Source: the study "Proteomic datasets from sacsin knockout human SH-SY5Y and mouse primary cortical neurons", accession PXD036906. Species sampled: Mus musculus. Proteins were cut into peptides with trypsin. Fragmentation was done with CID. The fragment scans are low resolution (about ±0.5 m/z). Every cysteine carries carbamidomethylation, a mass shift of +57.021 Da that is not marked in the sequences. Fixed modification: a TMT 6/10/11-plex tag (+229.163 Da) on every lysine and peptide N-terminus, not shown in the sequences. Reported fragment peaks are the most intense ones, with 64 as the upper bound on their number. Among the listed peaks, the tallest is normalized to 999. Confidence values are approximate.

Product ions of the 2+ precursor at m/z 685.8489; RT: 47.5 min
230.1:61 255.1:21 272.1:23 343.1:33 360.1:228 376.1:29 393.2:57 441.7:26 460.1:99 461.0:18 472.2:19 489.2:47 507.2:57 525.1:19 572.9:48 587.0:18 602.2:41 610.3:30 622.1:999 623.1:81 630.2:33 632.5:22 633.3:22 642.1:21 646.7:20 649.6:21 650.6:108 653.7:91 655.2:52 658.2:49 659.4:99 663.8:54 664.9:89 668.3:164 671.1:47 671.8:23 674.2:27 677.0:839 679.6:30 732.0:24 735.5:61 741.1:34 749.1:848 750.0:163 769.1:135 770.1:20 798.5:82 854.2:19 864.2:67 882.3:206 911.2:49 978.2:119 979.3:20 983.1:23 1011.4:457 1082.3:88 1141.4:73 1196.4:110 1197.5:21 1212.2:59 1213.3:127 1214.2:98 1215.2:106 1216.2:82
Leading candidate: YNDFIEANR
Probability correct: 99%
Modifications: only the fixed ones | Formula: C58[13C]4H92N15[15N]O19 | Calculated monoisotopic mass: 1369.6829 Da | Precursor error: +0.2 ppm | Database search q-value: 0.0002 | Species: Mus musculus | Precursor neutral mass: 1369.683 Da
What each peak is: 622.1 [b3] | 749.1 [y6] | 677.0 [prec-18^2+] | 1011.4 [b6] | 360.1 [y3] | 882.3 [b5] | 750.0 [y6 M+1] | 769.1 [b4] | 978.2 [y8] | 1196.4 [b8] | 1082.3 [b7] | 623.1 [b3 M+1] | 507.2 [b2] | 393.2 [b1] | 602.2 [y5] | 343.1 [y3-17] | 272.1 [y2-17] | 1197.5 [b8 M+1] | 979.3 [y8 M+1] | 770.1 [b4 M+1]